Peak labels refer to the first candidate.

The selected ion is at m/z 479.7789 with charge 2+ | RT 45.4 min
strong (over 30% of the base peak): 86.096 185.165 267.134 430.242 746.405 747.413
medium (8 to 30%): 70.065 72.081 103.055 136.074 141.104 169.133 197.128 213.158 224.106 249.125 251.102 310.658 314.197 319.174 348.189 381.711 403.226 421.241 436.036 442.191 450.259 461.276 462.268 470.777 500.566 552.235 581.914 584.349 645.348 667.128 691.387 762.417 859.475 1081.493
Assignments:
ion	m/z
y_3+ +VER	403.226
y_5+ +EL	645.348
y_6+ +T	746.405
y_7+ +L	859.475
y_7++	430.242
b_2+ +VL	213.158
y_7-H2O++	421.241
a_2+	185.165
parent-H2O++	470.777
V immonium	72.081
L/I immonium	86.096
Ranked matches:
  VLTELVER: 0.60
Precursor neutral mass: 957.543 Da

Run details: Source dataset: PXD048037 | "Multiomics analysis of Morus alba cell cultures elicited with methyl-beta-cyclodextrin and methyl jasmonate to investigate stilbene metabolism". Organism: Morus alba. The sample: material: suspension culture cells; extract: total protein, phenol extraction, tryptic digest. Protease used: trypsin. Instrument: 6550 iFunnel Q-TOF LC/MS, CID.